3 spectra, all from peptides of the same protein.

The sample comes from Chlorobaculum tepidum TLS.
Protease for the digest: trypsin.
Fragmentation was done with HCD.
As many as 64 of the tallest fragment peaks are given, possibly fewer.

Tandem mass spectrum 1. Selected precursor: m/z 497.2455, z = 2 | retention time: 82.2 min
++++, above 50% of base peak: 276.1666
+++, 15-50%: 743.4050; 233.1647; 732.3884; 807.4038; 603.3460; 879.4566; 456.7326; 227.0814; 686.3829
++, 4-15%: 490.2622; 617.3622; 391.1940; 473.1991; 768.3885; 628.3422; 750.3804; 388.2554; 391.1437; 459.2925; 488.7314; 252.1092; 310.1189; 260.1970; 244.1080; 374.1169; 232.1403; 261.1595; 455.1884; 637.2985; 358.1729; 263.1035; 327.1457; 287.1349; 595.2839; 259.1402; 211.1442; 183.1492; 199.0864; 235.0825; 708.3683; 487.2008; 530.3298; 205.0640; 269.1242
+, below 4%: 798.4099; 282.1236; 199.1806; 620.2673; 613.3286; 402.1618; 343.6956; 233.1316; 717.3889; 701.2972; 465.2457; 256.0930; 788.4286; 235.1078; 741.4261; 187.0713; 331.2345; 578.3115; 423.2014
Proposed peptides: {"WGM(ox)LVDTR": "99%"}
Fragment matches:
| m/z | ion |
|---|---|
| 244.1080 | b2 |
| 259.1402 | y2-NH3 |
| 276.1666 | y2 |
| 327.1457 | b3-CH4SO |
| 391.1437 | b3 |
| 391.1940 | y3 |
| 465.2457 | p-CH4SO^2 |
| 488.7314 | p-NH3^2 |
| 490.2622 | y4 |
| 603.3460 | y5 |
| 686.3829 | y6-CH4SO |
| 743.4050 | y7-CH4SO |
| 750.3804 | y6 |
| 807.4038 | y7 |
Looks chimeric with: IFDSAAGAIK/2 at m/z 496.77, with y2 260.1970, b2 261.1595, y3 331.2345, y4 388.2554, y5 459.2925, y6 530.3298, y7 617.3622, y8 732.3884, y9 879.4566

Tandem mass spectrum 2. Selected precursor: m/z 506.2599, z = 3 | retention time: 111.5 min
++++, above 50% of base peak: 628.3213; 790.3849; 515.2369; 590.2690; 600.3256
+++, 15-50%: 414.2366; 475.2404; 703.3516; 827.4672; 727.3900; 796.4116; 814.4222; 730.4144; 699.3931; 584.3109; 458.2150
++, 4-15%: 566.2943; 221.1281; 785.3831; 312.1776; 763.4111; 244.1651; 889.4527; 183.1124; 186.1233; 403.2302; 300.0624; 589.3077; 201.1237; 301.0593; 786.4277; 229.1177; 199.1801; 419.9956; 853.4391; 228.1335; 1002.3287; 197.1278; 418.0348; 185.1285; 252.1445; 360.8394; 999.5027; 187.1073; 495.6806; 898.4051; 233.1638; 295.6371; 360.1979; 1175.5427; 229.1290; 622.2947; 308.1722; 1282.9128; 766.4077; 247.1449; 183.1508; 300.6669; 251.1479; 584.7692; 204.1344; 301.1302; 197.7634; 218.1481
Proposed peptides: {"RWDGIVSIDYHR": "99%"}
Fragment matches:
| m/z | ion |
|---|---|
| 183.1124 | internal SI-H2O |
| 187.1073 | internal VS |
| 201.1237 | internal SI |
| 229.1177 | internal ID |
| 295.6371 | y4^2 |
| 301.1302 | internal YH |
| 312.1776 | y2 |
| 458.2150 | b3 |
| 475.2404 | y3 |
| 515.2369 | b4 |
| 590.2690 | y4 |
| 600.3256 | a5 |
| 628.3213 | b5 |
| 699.3931 | a6 |
| 703.3516 | y5 |
| 727.3900 | b6 |
| 786.4277 | a7 |
| 790.3849 | y6 |
| 796.4116 | b7-H2O |
| 814.4222 | b7 |
| 889.4527 | y7 |

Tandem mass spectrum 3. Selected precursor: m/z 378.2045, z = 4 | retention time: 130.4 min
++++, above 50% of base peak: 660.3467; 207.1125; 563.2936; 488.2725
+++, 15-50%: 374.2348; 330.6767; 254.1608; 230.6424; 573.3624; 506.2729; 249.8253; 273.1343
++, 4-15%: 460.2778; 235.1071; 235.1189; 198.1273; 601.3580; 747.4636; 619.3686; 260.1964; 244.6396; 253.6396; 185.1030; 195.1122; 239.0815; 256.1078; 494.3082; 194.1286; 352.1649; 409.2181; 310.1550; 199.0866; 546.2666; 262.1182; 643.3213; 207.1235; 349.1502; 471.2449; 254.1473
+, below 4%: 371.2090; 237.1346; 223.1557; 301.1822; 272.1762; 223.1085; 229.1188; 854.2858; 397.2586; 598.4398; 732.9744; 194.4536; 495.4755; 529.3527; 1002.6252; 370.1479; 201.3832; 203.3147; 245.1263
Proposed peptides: {"SFNWLDPRPHIK": "99%"}
Fragment matches:
| m/z | ion |
|---|---|
| 207.1125 | a2 |
| 235.1071 | b2 |
| 249.8253 | y6^3 |
| 260.1964 | y2 |
| 349.1502 | b3 |
| 374.2348 | y6^2 |
| 397.2586 | y3 |
| 488.2725 | internal PRPH |
| 494.3082 | y4 |
| 601.3580 | internal PRPHI |
| 747.4636 | y6 |

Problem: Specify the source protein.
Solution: Polysulfide reductase, subunit B, putative (CT2241, Q8KAC2).

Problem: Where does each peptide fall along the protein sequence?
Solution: WGMLVDTR (51-58), RWDGIVSIDYHR (140-151), SFNWLDPRPHIK (168-179).

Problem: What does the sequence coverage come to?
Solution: Coverage by residue: 32 of 258 (12%).